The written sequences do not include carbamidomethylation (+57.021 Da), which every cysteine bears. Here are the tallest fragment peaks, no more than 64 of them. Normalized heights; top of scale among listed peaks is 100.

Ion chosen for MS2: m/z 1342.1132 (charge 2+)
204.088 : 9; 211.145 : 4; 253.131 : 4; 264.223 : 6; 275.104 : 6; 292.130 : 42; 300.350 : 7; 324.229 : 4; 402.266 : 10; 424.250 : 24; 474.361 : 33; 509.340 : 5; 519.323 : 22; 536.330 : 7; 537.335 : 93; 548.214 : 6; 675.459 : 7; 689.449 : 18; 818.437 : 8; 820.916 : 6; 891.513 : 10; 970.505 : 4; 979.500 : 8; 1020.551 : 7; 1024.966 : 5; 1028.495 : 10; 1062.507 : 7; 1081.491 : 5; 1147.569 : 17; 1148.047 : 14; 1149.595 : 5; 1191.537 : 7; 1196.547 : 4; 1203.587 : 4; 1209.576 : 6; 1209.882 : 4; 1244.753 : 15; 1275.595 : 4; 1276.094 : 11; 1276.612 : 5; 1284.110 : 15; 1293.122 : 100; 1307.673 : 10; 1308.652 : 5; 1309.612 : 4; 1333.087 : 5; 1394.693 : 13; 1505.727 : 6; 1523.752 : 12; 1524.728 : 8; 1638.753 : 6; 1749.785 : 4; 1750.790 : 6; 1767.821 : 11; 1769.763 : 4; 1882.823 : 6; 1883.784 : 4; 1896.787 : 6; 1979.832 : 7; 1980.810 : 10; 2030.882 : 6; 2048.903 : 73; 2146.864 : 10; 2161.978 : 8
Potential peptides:
#1 YQK[Label:2H(4)]LPS[Phospho]DEDESGTEESDNTPLLK[Label:2H(4)] [99%]
Modified residues: a SILAC label on K3, phosphorylation on S6 and a SILAC label on K23 | Formula: C109H164[2H]8N27O49P | Monoisotopic mass: 2682.2037 Da | Error: +3.0 ppm | Matched intensity: 75% | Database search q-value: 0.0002
Peak assignments: 211.145 int(LP) | 264.223 y_2 | 275.104 b_2-17 | 292.130 b_2 | 324.229 int(PLL) | 424.250 b_3 | 474.361 y_4 | 509.340 a_4 | 519.323 b_4-18 | 537.335 b_4 | 689.449 y_6 | 818.437 b_7-98 | 891.513 y_8 | 1020.551 y_9 | 1024.966 y_19-98^2 | 1062.507 b_9-98 | 1081.491 y_20-98^2 | 1147.569 y_21-98^2 | 1149.595 y_10 | 1191.537 b_10-98 | 1196.547 y_21^2 | 1293.122 precursor-98^2 | 1307.673 y_12 | 1333.087 precursor-18^2 | 1394.693 y_13 | 1505.727 y_14-18 | 1523.752 y_14 | 1638.753 y_15 | 1749.785 y_16-18 | 1750.790 y_16-17 | 1767.821 y_16 | 1882.823 y_17 | 1896.787 b_17-98 | 2048.903 y_19-98 | 2146.864 y_19 | 2161.978 y_20-98

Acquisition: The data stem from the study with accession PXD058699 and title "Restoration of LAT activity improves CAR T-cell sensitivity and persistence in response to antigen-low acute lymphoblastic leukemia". The sample derives from Homo sapiens. Experimental condition: strain: Jurkat (CD22BBz CAR clone) co-incubated with NALM6; material: cells; time: 15 min co-incubation; extract: phosphopeptides (TiO2 and Fe-NTA enrichment); fraction: high pH fraction 11. The digestion used trypsin. Instrument and fragmentation method: Q Exactive HF-X, HCD.